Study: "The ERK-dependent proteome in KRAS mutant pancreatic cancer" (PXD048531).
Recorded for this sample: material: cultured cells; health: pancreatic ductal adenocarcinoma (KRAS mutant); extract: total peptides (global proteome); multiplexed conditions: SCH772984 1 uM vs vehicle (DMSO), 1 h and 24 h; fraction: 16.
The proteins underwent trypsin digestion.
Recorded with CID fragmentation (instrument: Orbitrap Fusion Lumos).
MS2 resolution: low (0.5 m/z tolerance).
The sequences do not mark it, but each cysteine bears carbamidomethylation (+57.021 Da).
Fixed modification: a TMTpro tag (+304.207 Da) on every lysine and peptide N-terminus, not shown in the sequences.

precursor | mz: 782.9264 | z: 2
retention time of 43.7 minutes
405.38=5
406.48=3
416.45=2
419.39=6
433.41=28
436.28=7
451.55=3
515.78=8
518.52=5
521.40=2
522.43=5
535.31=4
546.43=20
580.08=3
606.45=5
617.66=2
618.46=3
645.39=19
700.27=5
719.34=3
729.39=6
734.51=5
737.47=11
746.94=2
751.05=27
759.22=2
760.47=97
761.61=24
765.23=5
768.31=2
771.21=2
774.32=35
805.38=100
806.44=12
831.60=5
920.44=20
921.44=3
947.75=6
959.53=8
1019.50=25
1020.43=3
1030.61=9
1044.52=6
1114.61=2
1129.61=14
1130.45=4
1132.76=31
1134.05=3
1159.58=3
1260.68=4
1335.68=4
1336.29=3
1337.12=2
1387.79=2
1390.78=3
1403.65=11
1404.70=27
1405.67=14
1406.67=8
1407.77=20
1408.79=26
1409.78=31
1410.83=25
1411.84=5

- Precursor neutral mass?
  It is 1563.838 Da, since (m/z − 1.00728) × 2 gives that value.

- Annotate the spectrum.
  405.38 a1, 433.41 b1, 436.28 y3, 518.52 a2, 535.31 y4, 546.43 b2, 606.45 y5, 645.39 b3, 734.51 y6, 760.47 b4, 761.61 b4 13C, 774.32 p-H2O++, 805.38 y7, 806.44 y7 13C, 831.60 b5, 920.44 y8, 921.44 y8 13C, 959.53 b6, 1019.50 y9, 1020.43 y9 13C, 1030.61 b7, 1114.61 y10-H2O, 1129.61 b8, 1130.45 b8 13C, 1132.76 y10, 1390.78 b10

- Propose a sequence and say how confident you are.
  QIVDAQAVCTR - 99%

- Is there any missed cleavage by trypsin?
  Missed cleavages: none.